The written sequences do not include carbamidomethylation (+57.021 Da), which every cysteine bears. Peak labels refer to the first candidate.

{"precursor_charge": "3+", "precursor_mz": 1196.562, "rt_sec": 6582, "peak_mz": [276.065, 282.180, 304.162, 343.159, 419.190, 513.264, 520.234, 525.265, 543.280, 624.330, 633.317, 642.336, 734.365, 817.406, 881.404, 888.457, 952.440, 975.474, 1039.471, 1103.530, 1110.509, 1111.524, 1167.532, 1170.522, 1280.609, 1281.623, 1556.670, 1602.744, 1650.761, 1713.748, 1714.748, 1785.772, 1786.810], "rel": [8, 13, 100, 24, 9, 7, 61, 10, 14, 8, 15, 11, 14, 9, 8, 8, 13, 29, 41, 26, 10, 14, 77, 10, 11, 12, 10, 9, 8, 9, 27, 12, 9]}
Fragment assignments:
| m/z | ion |
|---|---|
| 304.162 | y2 +ER |
| 419.190 | y3 +D |
| 520.234 | y4 +T |
| 633.317 | y5 +I |
| 734.365 | y6 +T |
| 881.404 | y7 +M(ox) |
| 952.440 | y8 +A |
| 1039.471 | y9 +S |
| 1110.509 | y10 +A |
| 1167.532 | y11 +G |
| 1280.609 | y12 +I |
| 1713.748 | y16 |
| 543.280 | b5 |
| 642.336 | b6 +V |
| 817.406 | y7-CH4SO |
| 975.474 | y9-CH4SO |
| 1103.530 | y11-CH4SO |
| 282.180 | b3-H2O |
| 525.265 | b5-H2O |
| 624.330 | b6-H2O |
| 1602.744 | b16-NH3 |
| 276.065 | int CD |
| 343.159 | int VQD |
| 1281.623 | y12 13C |
Putative peptide: LSVQDVGFDALQSGTTLAAGTCDIGASAM(ox)TITDER (fairly high, 90%)
Modified residues: oxidation on M29
Molecular formula: C148H243N41O58S2
Calculated mass: 3586.6767 Da
Matched intensity: 84%
Backbone bonds with an ion: 14 of 34
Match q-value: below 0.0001
Observed mass: 3586.664 Da
Stretches of unproven order: L1-D5, G7-A19, G20-D23, E34-R35

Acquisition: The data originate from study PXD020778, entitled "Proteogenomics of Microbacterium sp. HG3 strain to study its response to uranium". The sample was prepared from Microbacterium sp. Sample details: strain: HG3. The protein sample was treated with trypsin for digestion. Data acquired on Q Exactive HF.